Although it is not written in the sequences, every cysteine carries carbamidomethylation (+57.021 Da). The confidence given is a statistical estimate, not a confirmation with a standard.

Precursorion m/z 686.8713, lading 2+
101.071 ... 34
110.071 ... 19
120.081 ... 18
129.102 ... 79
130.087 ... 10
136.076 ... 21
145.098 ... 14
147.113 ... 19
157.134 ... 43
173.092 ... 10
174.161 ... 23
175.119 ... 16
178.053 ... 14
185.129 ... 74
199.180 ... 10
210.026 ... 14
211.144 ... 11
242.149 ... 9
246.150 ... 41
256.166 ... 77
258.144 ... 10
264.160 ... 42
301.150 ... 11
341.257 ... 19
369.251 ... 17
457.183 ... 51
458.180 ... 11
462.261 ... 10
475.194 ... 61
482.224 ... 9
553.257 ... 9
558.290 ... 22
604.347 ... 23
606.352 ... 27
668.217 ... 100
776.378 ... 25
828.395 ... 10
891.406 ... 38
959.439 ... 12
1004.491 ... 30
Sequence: LAALLDGGEASVEK (confidence 99%)
PTMs: none; Formula: C59H101N15O22; Calculated monoisotopic mass: 1371.7246 Da; Error: +2.5 ppm; Bonds covered: 7 of 13; From protein: asparagine--tRNA ligase (BN1205_017780, B9Q605); Protein positions: 173-186; Organism: Toxoplasma gondii; Stretches of unproven order: L1-A2, G7-A10, S11-E13
Fragment annotation: [(147.113, "y1"), (462.261, "y4"), (776.378, "y8"), (891.406, "y9"), (1004.491, "y10"), (185.129, "b2"), (256.166, "b3"), (369.251, "b4"), (129.102, "y1-H2O"), (130.087, "y1-NH3"), (258.144, "y2-H2O"), (157.134, "a2"), (341.257, "a4")]

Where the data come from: In terms of species, the sample is from Toxoplasma gondii RH. The study looks for proteins that interact with the Toxoplasma gondii guanylate cyclase (GC) complex using BioID proximity labeling. Tachyzoites expressing endogenously tagged GC-BirA-3HA and parental untagged tachyzoites were labeled with biotin, and biotinylated proteins were captured on streptavidin beads and identified by LC-MS/MS, with two biological replicates per line. Recorded for this sample: strain: RH; material: tachyzoites (purified from human foreskin fibroblasts); treatment: biotin 160 µM; time: 18 h; medium: D10 medium on human foreskin fibroblasts; extract: streptavidin pull-down of biotinylated proteins, on-bead trypsin digest. The enzyme used for digestion was trypsin. MS used: Q Exactive.